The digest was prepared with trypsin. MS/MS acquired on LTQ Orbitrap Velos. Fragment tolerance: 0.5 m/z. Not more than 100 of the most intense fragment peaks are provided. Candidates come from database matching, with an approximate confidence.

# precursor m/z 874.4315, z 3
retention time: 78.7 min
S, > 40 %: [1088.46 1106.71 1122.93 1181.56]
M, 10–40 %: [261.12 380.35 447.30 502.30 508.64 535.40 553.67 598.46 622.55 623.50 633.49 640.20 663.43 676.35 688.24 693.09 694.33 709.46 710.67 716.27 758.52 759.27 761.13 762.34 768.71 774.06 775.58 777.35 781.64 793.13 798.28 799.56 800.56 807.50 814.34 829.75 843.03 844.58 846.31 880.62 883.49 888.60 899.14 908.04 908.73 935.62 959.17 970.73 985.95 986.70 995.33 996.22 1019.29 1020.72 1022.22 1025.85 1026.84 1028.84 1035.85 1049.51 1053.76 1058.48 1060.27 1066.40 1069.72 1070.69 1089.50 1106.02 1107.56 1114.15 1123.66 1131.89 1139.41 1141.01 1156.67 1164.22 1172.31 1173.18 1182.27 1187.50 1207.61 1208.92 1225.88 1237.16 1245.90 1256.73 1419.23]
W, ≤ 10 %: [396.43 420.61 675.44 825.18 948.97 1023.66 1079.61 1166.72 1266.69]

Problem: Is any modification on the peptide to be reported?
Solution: Yes (propionamide on C17).

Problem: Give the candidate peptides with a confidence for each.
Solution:
  ELKLDYQESPPGKEISC(+71.04)WSVEL: probable, 90%

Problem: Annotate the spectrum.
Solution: y2+ +EL 261.12; y4+ +SV 447.30; y5+ +W 633.49; y6+ +C(+71.04) 807.50; y13++ 758.52; y18++ 1069.72; b9+ 1106.71; b16++ 908.04; b17++ +C(+71.04) 995.33; b18++ +W 1088.46; b19++ +S 1131.89; b20++ +V 1181.56; b21++ +E 1245.90; b17-H2O++ 985.95; b19-H2O++ 1122.93; b20-H2O++ 1172.31; b9+ isotope 1107.56